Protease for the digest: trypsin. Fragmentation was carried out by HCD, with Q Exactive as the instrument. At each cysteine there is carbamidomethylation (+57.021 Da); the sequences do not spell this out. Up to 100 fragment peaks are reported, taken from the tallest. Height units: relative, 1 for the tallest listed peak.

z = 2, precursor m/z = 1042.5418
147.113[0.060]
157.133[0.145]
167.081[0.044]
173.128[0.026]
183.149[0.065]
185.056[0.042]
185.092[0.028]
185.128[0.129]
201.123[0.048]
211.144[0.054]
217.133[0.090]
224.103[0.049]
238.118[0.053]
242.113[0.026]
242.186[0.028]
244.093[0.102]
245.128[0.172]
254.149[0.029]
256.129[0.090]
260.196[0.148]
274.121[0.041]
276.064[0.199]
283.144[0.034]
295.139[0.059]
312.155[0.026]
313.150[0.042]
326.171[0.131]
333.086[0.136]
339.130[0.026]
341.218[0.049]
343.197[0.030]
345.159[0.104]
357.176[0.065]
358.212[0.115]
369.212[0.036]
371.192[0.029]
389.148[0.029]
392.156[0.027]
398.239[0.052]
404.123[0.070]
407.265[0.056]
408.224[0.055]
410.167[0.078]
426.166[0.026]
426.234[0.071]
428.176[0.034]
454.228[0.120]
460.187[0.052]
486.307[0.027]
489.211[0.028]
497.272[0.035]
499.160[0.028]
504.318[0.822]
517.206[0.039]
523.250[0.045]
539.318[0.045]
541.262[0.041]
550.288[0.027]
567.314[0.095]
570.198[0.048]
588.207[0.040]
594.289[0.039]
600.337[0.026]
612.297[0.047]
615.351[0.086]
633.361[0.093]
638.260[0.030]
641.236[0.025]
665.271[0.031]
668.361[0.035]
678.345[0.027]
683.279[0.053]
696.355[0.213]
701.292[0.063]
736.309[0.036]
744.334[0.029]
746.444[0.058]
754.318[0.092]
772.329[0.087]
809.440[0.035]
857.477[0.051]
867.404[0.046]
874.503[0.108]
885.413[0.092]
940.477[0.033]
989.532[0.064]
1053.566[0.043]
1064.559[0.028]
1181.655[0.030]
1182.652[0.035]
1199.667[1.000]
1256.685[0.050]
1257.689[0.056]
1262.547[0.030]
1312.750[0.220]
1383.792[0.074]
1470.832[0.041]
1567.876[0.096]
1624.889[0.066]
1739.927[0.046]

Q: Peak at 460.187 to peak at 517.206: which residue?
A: The difference is 57.019, which corresponds to glycine (G), residue mass 57.021.

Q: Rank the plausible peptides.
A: ALCDGPSALPLDQLEPFLK
Reliability: 0.99
Other candidates: none

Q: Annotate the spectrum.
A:
147.113: y1
260.196: y2
407.265: y3
504.318: y4
633.361: y5
746.444: y6
874.503: y7
989.532: y8
1199.667: y10
600.337: y10++
1312.750: y11
1383.792: y12
1470.832: y13
1567.876: y14
1624.889: y15
1739.927: y16
185.128: b2
345.159: b3
460.187: b4
517.206: b5
701.292: b7
772.329: b8
885.413: b9
242.186: y2-H2O
486.307: y4-H2O
615.351: y5-H2O
857.477: y7-NH3
1181.655: y10-H2O
683.279: b7-H2O
754.318: b8-H2O
867.404: b9-H2O
157.133: a2
489.211: a5
744.334: a8
167.081: internal PS-H2O
183.149: internal LP-CO
185.092: internal PS
211.144: internal LP
217.133: internal PF-CO
224.103: internal GPS-H2O
238.118: internal PSA-H2O
242.113: internal GPS
244.093: internal DQ
245.128: internal PF
256.129: internal PSA
274.121: internal LC
276.064: internal CD
313.150: internal GPSA
326.171: internal PLD
333.086: internal CDG
357.176: internal LDQ
358.212: internal PFL
369.212: internal PSAL
371.192: internal QLE
389.148: internal LCD
454.228: internal PLDQ
567.314: internal PLDQL
696.355: internal PLDQLE
1182.652: y10-H2O M+1